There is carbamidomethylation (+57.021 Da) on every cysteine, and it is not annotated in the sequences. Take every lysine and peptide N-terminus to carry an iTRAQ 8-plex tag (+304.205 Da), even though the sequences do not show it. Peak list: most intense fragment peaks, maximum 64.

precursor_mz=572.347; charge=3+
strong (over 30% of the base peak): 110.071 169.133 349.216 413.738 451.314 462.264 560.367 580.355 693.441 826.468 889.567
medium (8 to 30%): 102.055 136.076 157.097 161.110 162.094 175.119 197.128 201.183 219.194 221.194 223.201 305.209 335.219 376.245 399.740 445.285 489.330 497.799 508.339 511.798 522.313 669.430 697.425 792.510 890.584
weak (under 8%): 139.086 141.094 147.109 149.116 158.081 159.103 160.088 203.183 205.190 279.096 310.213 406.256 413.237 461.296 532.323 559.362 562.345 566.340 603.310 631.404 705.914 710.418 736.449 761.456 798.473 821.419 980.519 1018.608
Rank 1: AIAHEPVLEK (99%)
Mods: only the fixed ones
Elemental formula: C64[13C]14H131N19[15N]2O21
Theoretical neutral mass: 1714.0239 Da
Protein: Uncharacterized protein (PTTT1_LOCUS39542, A0A8J9X7W9)
Position in protein: 68-77
Organism: Phaeodactylum tricornutum
Measured neutral mass: 1714.019 Da
Stretches of unproven order: none
Peak annotations: 102.06 imm(E), 110.07 imm(H), 169.13 internal PV-CO, 197.13 internal PV, 305.21 cleaved tag, 310.21 internal PVL, 349.22 b4²⁺, 376.25 b1, 413.74 b5²⁺, 445.29 y5²⁺, 451.31 y1, 462.26 b6²⁺, 489.33 b2, 511.80 b7²⁺, 560.37 b3, 562.35 y2-H2O, 566.34 prec-H2O³⁺, 580.36 y2, 669.43 a4, 693.44 y3, 697.43 b4, 792.51 y4, 798.47 a5, 826.47 b5, 889.57 y5, 1018.61 y6

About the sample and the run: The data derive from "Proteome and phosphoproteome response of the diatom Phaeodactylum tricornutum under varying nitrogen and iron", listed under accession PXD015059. The origin of the sample is Phaeodactylum tricornutum. Experimental condition: material: cells. Digested with trypsin. What were the spectra measured on? LTQ Orbitrap Velos.